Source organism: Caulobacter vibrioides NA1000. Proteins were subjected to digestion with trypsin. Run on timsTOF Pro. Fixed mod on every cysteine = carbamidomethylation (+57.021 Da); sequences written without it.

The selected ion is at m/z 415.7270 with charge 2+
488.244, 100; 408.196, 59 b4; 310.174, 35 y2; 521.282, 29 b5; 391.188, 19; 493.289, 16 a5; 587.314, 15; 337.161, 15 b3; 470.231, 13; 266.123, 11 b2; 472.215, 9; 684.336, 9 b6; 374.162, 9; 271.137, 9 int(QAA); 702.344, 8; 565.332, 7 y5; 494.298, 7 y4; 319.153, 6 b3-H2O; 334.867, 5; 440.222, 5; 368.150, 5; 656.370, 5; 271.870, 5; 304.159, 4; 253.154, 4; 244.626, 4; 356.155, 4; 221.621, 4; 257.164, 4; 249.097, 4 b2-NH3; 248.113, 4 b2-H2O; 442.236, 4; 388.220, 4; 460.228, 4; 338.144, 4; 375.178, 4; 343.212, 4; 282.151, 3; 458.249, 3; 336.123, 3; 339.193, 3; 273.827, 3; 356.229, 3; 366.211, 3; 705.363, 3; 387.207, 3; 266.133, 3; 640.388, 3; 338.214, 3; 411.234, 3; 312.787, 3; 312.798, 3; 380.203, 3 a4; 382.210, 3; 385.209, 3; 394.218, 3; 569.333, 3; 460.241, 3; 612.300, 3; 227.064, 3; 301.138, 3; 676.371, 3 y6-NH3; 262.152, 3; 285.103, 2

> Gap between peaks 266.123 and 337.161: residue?
The two peaks differ by 71.038; this matches alanine (A), residue mass 71.037.

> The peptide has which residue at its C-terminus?
K, that is, lysine.

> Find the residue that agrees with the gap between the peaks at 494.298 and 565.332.
Observed difference: 71.034. Matching residue: alanine (A). Residue mass: 71.037.

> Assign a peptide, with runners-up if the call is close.
HQAAIYK
Confidence: 95%

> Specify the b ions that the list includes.
b2, b3, b4, b5 and b6.

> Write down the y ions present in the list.
y2, y4 and y5.